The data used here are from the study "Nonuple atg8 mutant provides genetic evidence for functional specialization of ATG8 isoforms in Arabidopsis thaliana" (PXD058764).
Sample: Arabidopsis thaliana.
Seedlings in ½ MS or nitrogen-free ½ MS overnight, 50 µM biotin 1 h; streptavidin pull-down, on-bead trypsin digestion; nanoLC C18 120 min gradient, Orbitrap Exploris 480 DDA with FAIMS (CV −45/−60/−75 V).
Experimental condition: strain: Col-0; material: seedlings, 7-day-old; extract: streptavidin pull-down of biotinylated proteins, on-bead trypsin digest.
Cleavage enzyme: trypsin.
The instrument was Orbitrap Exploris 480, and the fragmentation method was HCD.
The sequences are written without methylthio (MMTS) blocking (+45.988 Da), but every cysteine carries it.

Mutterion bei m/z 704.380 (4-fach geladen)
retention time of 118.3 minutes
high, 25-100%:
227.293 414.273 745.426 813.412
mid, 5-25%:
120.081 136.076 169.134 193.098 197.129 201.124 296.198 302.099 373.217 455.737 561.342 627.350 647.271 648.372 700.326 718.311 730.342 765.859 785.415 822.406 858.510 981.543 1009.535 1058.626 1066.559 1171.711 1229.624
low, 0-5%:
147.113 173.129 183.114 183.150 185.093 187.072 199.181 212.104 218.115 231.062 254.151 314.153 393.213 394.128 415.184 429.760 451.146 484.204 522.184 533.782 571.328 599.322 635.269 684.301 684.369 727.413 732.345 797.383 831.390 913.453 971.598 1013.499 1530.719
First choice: ILREDGEPVGYN[Deamidated]DALISILPSFPGIK
Conf.: fairly high
Also possible: none
Modified residues: deamidation on N12
Formula: C129H204N30O40
Calculated monoisotopic mass: 2813.4851 Da
Intensity explained: 84%
Bond coverage: 18 of 25
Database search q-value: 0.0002
Observed mass: 2813.491 Da
Residues whose order the peaks leave open: I1-D5, N12-D13, P23-I25
Matched peaks: y1 +K at 147.113, y4 +PGI at 414.273, y5 +F at 561.342, y6 +S at 648.372, y7 +P at 745.426, y7^2 at 373.217, y8 +L at 858.510, y8^2 at 429.760, y9 +I at 971.598, y10 +S at 1058.626, y11 +I at 1171.711, b5 at 627.350, b6 +G at 684.369, b7 +E at 813.412, b8^2 +P at 455.737, b9 +V at 1009.535, b10 +G at 1066.559, b10^2 at 533.782, b11 +Y at 1229.624, b13^2 +N[Deamidated]D at 730.342, b14 +A at 1530.719, b14^2 at 765.859, b15^2 +L at 822.406, y7-18 at 727.413, b17-18^2 at 913.453, a2 at 199.181, a7 at 785.415, a9 at 981.543, PV-28 internal at 169.134, IS-28 internal at 173.129, IS-18 internal at 183.114, PS internal at 185.093, GE internal at 187.072, PV internal at 197.129, IS internal at 201.124, N[Deamidated]D internal at 231.062, PVG internal at 254.151, EDG internal at 302.099, YN[Deamidated]D internal at 394.128, N[Deamidated]DAL internal at 415.184, GYN[Deamidated]D internal at 451.146, PSFPGI internal at 599.322, PVGYN[Deamidated]D internal at 647.271, imm. F at 120.081, imm. Y at 136.076